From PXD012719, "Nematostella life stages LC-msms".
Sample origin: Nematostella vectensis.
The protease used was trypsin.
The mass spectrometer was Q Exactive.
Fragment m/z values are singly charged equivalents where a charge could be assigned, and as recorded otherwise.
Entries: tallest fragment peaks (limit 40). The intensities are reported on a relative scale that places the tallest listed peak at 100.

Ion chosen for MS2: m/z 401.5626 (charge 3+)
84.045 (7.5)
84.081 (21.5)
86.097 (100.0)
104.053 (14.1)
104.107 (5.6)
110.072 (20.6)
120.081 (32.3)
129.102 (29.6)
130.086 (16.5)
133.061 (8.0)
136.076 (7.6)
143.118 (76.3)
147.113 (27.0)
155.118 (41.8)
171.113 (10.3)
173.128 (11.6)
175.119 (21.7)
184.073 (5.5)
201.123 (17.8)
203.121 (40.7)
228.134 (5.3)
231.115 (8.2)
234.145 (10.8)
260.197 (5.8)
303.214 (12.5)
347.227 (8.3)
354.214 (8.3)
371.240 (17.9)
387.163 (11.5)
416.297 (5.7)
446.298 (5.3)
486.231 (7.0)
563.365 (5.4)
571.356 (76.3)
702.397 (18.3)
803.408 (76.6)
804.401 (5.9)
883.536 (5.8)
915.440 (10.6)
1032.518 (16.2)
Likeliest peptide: [Carbamidomethyl]-SNQVASLVISK
Chance of being right: 0.70
Explained peaks:
84.045 (7.5) (Imm-Q-NH3)
84.081 (21.5) (Imm-K-NH3)
86.097 (100.0) (Imm-L/I)
104.053 (14.1) (unknown)
104.107 (5.6) (unknown)
110.072 (20.6) (unknown)
120.081 (32.3) (unknown)
129.102 (29.6) (y(1)-H2O)
130.086 (16.5) (y(1)-NH3)
133.061 (8.0) (unknown)
136.076 (7.6) (unknown)
143.118 (76.3) (unknown)
147.113 (27.0) (y(1))
155.118 (41.8) (unknown)
171.113 (10.3) (unknown)
173.128 (11.6) (unknown)
175.119 (21.7) (unknown)
184.073 (5.5) (unknown)
201.123 (17.8) (unknown)
203.121 (40.7) (unknown)
228.134 (5.3) (unknown)
231.115 (8.2) (unknown)
234.145 (10.8) (y(2))
260.197 (5.8) (unknown)
303.214 (12.5) (unknown)
347.227 (8.3) (y(3))
354.214 (8.3) (unknown)
371.240 (17.9) (unknown)
387.163 (11.5) (b(3))
416.297 (5.7) (unknown)
446.298 (5.3) (y(4))
486.231 (7.0) (b(4))
563.365 (5.4) (unknown)
571.356 (76.3) (unknown)
702.397 (18.3) (unknown)
803.408 (76.6) (unknown)
804.401 (5.9) (unknown)
883.536 (5.8) (unknown)
915.440 (10.6) (unknown)
1032.518 (16.2) (unknown)